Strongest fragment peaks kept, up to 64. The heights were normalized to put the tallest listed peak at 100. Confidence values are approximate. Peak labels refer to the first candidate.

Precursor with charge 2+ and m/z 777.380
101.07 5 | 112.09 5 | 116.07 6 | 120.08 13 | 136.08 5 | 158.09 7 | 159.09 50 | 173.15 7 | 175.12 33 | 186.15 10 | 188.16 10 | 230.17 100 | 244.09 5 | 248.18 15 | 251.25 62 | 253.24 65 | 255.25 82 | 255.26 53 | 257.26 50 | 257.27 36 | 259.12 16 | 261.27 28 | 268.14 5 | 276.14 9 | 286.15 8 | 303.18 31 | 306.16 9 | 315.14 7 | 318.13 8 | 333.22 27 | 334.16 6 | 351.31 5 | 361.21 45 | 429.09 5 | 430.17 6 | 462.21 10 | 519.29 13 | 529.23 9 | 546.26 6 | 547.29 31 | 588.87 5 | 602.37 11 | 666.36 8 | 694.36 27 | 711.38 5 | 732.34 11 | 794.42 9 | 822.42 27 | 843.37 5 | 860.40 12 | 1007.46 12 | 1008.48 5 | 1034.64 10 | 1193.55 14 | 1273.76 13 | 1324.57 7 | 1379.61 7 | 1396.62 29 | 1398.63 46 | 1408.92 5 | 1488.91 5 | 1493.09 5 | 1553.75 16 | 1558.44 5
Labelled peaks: 175.12 is y1, 303.18 is y2, 546.26 is y4, 732.34 is y5, 860.40 is y6, 1007.46 is y7, 1193.55 is y8, 361.21 is b1, 547.29 is b2, 694.36 is b3, 822.42 is b4, 1008.48 is b5, 158.09 is y1-NH3, 286.15 is y2-NH3, 529.23 is y4-NH3, 843.37 is y6-NH3, 333.22 is a1, 519.29 is a2, 666.36 is a3, 794.42 is a4, 1553.75 is p, 430.17 is WNE internal, 462.21 is WFQ internal, 101.07 is Q immonium, 112.09 is R-NH3 immonium, 120.08 is F immonium, 159.09 is W immonium, 230.17 is intact tag
Proposed peptide: (+229.16)-MWFQWNEQR
Confidence: 0.99
Modifications: a TMT 6/10/11-plex tag on the N-terminus
Chemical formula: C69[13C]4H101N18[15N]O17S
Share of listed intensity explained: 45%
Cleavages seen: 7 of 8
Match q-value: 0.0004
From protein: Surfeit locus protein 4 (A0A3Q2EBB8)
Neutral mass: 1552.745 Da

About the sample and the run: Sampled organism(s): Cyprinodon variegatus. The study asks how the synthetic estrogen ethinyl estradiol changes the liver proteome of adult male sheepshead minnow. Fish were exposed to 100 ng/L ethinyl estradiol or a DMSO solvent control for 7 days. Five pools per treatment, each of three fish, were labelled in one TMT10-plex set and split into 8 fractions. Proteins were subjected to digestion with trypsin. Analysis was carried out on LTQ Orbitrap Elite.